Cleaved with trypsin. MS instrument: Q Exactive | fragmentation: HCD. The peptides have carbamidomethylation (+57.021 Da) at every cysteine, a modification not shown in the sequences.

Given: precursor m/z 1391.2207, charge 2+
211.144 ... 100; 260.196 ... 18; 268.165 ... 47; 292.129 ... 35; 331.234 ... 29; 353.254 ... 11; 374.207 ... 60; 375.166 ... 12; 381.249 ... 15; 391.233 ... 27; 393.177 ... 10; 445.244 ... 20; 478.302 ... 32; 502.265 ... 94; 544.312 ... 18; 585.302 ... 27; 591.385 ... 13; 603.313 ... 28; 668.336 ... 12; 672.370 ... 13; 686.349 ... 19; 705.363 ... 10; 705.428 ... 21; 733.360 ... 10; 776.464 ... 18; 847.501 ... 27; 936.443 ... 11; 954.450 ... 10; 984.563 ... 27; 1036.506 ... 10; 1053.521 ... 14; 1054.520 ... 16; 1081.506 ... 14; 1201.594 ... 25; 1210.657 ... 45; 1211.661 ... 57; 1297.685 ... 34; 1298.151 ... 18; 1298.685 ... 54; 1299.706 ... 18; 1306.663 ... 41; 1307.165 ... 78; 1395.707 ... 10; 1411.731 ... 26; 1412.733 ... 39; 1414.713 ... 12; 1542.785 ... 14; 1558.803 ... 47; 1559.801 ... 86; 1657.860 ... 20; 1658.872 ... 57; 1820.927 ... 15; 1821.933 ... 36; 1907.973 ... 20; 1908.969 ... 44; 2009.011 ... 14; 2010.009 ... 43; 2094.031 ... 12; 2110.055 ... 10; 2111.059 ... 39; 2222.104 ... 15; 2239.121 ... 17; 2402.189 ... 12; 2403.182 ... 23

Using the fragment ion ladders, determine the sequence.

A precursor at m/z 1391.2207 with charge 2+ means a neutral mass of 2780.427 Da.

y series, C-terminal residue first, counted from water plus a proton (19.018):
y2 260.196: +241.178 = a gap that could be K + L/I
y3 331.234: +71.038 = A
y4 478.302: +147.068 = F
y5 591.385: +113.083 = L/I
y6 705.428: +114.043 = N
y7 776.464: +71.036 = A
y8 847.501: +71.037 = A
y9 984.563: +137.062 = H
y11 1210.657: +226.094 = a gap that could be E + P
y12 1297.685: +87.028 = S
y13 1411.731: +114.046 = N
y14 1558.803: +147.072 = F
y15 1657.860: +99.057 = V
y16 1820.927: +163.067 = Y
y17 1907.973: +87.046 = S
y18 2009.011: +101.038 = T
y19 2110.055: +101.044 = T
Step from the last y ion to MH+: 671.38 = a gap, left open

b series, read from the N-terminus, beginning at a proton (1.007):
b ion 268.165: +267.158 = a gap, left open
b ion 381.249: +113.084 = L/I
b ion 544.312: +163.063 = Y
b ion 672.370: +128.058 = Q

Combined: {267.158}LYQTTSYVFNS{226.094}HAANLFA{241.178}. These steps give only the mass of each gap. Read L as L or I.

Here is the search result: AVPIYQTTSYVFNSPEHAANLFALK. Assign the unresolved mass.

The gap of 267.158 is AVP, calculated 267.158.
The gap of 226.094 is PE, calculated 226.095.
The gap of 241.178 is LK, calculated 241.179.
Total: 2780.417 Da calculated, 2780.427 Da from the precursor.

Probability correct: 0.99
What each peak is: 260.20 -> y2+ | 268.17 -> b3+ | 331.23 -> y3+ | 353.25 -> a4+ | 374.21 -> internal PIY | 375.17 -> internal YQT-H2O | 381.25 -> b4+ | 393.18 -> internal YQT | 478.30 -> y4+ | 502.27 -> internal PIYQ | 544.31 -> b5+ | 591.39 -> y5+ | 603.31 -> internal PIYQT | 672.37 -> b6+ | 705.43 -> y6+ | 776.46 -> y7+ | 847.50 -> y8+ | 984.56 -> y9+ | 1210.66 -> y11+ | 1211.66 -> y11+ isotope | 1297.69 -> y12+ | 1298.69 -> y12+ isotope | 1411.73 -> y13+ | 1412.73 -> y13+ isotope | 1558.80 -> y14+ | 1559.80 -> y14+ isotope | 1657.86 -> y15+ | 1820.93 -> y16+ | 1907.97 -> y17+ | 1908.97 -> y17+ isotope | 2009.01 -> y18+ | 2110.06 -> y19+